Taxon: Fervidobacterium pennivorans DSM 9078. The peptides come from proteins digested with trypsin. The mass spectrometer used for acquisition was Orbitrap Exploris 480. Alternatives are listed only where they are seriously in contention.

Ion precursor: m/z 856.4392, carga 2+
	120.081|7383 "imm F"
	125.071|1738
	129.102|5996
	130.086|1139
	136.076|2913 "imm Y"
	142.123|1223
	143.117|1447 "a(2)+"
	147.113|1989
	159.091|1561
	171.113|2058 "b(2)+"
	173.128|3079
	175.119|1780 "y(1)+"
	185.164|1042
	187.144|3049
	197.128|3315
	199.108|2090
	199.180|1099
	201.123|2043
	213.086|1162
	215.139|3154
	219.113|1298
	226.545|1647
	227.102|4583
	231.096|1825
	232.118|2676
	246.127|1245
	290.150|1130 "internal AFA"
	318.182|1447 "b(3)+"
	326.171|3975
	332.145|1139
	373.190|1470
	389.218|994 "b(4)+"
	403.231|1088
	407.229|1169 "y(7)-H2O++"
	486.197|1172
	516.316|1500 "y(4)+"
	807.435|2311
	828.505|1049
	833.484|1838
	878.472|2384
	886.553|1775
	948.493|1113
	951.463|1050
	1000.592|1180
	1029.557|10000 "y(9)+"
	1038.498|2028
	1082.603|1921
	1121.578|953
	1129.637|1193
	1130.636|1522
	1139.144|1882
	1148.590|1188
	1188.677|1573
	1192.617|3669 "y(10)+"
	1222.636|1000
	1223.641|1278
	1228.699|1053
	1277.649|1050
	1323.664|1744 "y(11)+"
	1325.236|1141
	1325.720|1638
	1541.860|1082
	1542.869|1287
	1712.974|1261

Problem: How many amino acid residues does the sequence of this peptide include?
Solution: It contains 15 residues.

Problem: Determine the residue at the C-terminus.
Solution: Residue: arginine (R).

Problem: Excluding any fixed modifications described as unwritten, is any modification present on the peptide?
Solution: Modifications to report: none.

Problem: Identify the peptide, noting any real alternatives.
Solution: VAFAMYPTSIDDLLR (prob. 0.99)

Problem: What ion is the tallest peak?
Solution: m/z 1029.557 is assigned as y(9)+, that is, the last 9 residues (PTSIDDLLR), charge 1+.

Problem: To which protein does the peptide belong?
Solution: DUF1015 domain-containing protein (Ferpe_0324, H9UAC2), residues 369 to 383.